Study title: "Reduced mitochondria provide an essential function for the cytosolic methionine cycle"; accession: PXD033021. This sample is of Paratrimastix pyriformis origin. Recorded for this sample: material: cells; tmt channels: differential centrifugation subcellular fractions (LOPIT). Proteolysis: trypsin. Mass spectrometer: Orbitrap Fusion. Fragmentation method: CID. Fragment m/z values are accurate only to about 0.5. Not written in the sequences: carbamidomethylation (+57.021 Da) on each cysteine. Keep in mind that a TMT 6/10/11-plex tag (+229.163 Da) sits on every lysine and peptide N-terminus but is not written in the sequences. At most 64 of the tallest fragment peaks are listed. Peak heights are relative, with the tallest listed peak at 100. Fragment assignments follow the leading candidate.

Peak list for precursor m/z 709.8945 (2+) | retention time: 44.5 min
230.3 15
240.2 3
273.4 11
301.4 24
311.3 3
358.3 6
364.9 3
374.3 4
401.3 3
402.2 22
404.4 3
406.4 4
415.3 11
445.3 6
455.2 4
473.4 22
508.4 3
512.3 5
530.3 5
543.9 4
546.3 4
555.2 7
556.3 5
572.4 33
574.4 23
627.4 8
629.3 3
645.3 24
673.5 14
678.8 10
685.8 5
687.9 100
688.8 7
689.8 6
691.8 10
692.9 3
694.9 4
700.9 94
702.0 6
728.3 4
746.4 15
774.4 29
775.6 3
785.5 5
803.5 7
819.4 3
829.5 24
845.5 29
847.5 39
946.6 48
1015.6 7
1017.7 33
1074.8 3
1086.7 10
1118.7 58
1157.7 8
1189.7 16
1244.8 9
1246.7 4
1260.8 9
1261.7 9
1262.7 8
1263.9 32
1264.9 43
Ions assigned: [(273.4, "a1"), (301.4, "b1"), (374.3, "a2"), (402.2, "b2"), (404.4, "y4"), (445.3, "a3"), (455.2, "b3-H2O"), (473.4, "b3"), (572.4, "y6"), (574.4, "b4"), (627.4, "b5-H2O"), (645.3, "b5"), (673.5, "y7"), (700.9, "precursor-H2O^2"), (746.4, "b6"), (774.4, "y8"), (775.6, "y8 iso1"), (829.5, "b7-H2O"), (845.5, "y9"), (847.5, "b7"), (946.6, "y10"), (1015.6, "b9"), (1017.7, "y11"), (1086.7, "b10"), (1118.7, "y12"), (1157.7, "b11"), (1244.8, "b12")]
Putative IDs:
1. ATATATTPAAASR (confidence 99%)
Theoretical neutral mass: 1417.7728 Da
Error: +1.2 ppm
Matched intensity: 62%
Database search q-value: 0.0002
Protein match: Ribosomal protein L1 (PAPYR_10299, A0ABQ8UA40)
Residues: 311-323
Taxon: Paratrimastix pyriformis
Residues whose order the peaks leave open: P8-A9